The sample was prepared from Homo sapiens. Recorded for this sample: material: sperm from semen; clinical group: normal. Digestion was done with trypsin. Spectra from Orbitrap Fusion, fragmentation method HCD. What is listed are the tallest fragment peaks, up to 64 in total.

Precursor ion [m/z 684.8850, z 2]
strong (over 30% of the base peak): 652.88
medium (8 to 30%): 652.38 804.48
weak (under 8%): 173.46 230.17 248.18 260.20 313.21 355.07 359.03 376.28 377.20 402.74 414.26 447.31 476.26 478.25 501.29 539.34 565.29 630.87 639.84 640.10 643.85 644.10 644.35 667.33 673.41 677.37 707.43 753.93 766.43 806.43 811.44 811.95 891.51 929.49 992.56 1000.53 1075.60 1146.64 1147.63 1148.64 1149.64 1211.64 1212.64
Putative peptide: [TMT6plex]-M[Oxidation]TSPPAYK[TMT6plex] (confidence 0.99)
Formula: C56[13C]8H103N11[15N]2O17S
Monoisotopic mass: 1367.7525 Da
Precursor mass error: +2.2 ppm
Intensity explained: 64%
Cleavages seen: 6 of 7
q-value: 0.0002
Protein match: Transketolase-like protein 2 (TKTL2, Q9H0I9)
Location: 307-314
Taxon: Homo sapiens
Fragment ions: 230.17 cleaved tag | 376.28 y1 | 377.20 b1 | 402.74 y5^2 | 414.26 b2-CH4SO | 478.25 b2 | 501.29 b3-CH4SO | 539.34 y2 | 565.29 b3 | 652.88 precursor-CH4SO^2 | 707.43 y4 | 766.43 b6-CH4SO | 804.48 y5 | 891.51 y6 | 929.49 b7-CH4SO | 992.56 y7